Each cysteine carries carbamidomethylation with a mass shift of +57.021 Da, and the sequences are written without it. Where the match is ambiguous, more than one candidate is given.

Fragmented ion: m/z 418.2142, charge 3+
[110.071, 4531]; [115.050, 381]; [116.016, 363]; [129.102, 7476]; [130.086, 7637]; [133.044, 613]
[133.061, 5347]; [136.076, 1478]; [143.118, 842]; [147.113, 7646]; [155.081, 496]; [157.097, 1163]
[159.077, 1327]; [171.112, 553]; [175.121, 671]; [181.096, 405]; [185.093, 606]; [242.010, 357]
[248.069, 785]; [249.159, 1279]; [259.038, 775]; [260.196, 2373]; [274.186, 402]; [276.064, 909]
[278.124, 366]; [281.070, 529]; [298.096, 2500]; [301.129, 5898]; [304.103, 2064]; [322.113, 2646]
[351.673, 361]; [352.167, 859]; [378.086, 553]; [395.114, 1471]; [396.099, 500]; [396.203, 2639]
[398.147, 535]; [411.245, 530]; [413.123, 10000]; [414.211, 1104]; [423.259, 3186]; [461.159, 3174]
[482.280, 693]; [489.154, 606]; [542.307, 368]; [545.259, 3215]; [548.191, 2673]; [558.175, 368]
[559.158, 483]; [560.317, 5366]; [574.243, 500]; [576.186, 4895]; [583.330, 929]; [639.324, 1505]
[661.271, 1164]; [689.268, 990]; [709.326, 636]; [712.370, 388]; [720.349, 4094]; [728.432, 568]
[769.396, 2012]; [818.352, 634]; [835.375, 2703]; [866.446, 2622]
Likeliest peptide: SPTTPGETAHVR [high, 90%]
Modified residues: none; Formula: C52H85N17O19; Theoretical neutral mass: 1251.6208 Da; Precursor error: +0.0 ppm; Cleavages seen: 9 of 11; Neutral mass: 1251.621 Da
Assigned peaks:
* 110.071 = imm. H
* 157.097 = a2
* 175.121 = y1
* 185.093 = b2
* 274.186 = y2
* 411.245 = y3
* 482.280 = y4
* 583.330 = y5
* 712.370 = y6
* 769.396 = y7
* 866.446 = y8

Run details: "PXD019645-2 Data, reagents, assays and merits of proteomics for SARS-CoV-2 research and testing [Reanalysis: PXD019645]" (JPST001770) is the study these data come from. The protease used was trypsin. The instrument was Orbitrap Fusion Lumos.